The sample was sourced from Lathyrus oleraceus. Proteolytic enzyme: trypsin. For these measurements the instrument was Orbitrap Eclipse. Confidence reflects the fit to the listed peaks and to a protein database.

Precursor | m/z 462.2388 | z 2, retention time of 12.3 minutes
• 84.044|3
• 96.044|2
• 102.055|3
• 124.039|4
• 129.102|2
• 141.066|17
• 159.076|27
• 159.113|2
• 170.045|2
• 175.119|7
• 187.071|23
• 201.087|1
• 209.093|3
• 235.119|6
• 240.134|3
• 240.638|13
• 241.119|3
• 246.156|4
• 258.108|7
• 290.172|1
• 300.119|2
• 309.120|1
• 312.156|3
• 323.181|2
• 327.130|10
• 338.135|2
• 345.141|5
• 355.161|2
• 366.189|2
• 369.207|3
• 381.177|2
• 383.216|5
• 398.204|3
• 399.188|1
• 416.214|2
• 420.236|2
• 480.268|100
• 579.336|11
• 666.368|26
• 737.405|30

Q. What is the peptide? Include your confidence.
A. GEASVPHAR (prob. 0.99)

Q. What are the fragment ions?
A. 480.268 (y4) | 737.405 (y7) | 159.076 (a2) | 666.368 (y6) | 187.071 (b2) | 240.638 (y4++) | 579.336 (y5) | 327.130 (b4-H2O) | 258.108 (b3) | 175.119 (y1) | 235.119 (internal PH) | 345.141 (b4) | 383.216 (y3) | 246.156 (y2) | 102.055 (Imm-E) | 369.207 (y7++) | 84.044 (Imm-E-H2O) | 366.189 (y3-NH3) | 201.087 (internal EA) | 290.172 (y5++)

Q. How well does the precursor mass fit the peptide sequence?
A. From the calculated m/z, 462.2383, an error of +1.0 ppm follows.